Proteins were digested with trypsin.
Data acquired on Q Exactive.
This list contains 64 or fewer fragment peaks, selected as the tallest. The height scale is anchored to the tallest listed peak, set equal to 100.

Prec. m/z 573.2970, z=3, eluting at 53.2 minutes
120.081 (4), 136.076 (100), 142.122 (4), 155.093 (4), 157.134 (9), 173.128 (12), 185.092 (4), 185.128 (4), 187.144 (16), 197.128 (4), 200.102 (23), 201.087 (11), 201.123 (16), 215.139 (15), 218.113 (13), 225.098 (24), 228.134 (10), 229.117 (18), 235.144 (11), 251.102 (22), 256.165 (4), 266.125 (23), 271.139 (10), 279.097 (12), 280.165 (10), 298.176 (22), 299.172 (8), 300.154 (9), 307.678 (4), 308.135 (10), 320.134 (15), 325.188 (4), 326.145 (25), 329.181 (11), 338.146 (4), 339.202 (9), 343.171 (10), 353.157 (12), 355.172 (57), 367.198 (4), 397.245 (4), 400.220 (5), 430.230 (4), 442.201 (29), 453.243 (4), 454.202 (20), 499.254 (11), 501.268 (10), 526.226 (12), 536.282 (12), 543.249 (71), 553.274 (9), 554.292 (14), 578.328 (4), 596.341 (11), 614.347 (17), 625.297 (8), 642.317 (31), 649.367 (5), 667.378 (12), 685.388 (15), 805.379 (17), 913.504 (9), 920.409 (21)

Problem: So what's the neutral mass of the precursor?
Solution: The calculation (m/z − 1.00728) × 3 returns 1716.869 Da.

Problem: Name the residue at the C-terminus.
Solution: Alanine (A).

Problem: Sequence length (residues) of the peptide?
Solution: 16 residues in total.

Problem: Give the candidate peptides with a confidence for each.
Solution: ITTVQAAIDYVTSHQA - 0.99

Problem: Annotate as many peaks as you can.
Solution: 136.076 immonium Y, 543.249 y5+, 355.172 y3+, 642.317 y6+, 442.201 y4+, 326.145 int. TSH, 225.098 int. SH, 266.125 int. HQ, 200.102 y2-H2O+, 251.102 int. DY-CO, 298.176 b3-H2O+, 920.409 y8+, 454.202 int. TSHQ, 229.117 int. ID, 805.379 y7+, 614.347 b6+, 187.144 a2+, 201.123 int. TV, 685.388 b7+, 215.139 b2+, 218.113 y2+, 279.097 int. DY, 667.378 b7-H2O+, 353.157 int. SHQ, 173.128 int. TV-CO, 526.226 y5-NH3+, 329.181 int. TVQ, 596.341 b6-H2O+, 201.087 y2-NH3+, 308.135 int. TSH-H2O, 271.139 int. QAA, 228.134 int. VQ, 157.134 int. AI-CO, 300.154 int. AID, 913.504 b9+, 299.172 int. VQA, 625.297 y6-NH3+, 400.220 int. TVQA, 185.128 int. AI, 430.230 int. TTVQ, 197.128 b2-H2O+, 338.146 y3-NH3+, 397.245 b4-H2O+, 256.165 int. AAI